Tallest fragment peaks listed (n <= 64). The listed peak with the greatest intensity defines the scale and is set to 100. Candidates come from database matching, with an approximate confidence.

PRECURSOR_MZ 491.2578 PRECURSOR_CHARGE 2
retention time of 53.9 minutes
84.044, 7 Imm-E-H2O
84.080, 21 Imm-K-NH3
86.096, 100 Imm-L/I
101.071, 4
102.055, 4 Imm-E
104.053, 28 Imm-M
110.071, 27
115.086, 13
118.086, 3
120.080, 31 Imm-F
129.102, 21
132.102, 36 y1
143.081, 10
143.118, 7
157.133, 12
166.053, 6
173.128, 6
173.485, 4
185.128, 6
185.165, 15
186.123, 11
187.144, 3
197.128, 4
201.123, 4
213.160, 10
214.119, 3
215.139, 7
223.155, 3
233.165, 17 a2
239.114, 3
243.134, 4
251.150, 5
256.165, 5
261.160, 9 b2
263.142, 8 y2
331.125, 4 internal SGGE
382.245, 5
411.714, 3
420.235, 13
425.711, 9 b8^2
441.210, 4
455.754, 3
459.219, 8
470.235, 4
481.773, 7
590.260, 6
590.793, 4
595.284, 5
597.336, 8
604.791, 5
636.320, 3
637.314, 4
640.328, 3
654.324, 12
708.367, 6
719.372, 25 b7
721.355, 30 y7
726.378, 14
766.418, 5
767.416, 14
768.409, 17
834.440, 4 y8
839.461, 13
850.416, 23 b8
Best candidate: FLKSGGEML, 90%
PTMs: none | Formula: C44H72N10O13S | Monoisotopic mass: 980.5001 Da | Bond coverage: 4 of 8 | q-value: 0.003 | Source protein: HEAT repeat-containing protein 5B (HEATR5B, Q9P2D3) | Species: Homo sapiens | Order not fixed by the main ion series: K3-E7

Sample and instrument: Source species: Homo sapiens. Enzyme: none (no digestion step). How were the spectra acquired? On Orbitrap Fusion, using HCD.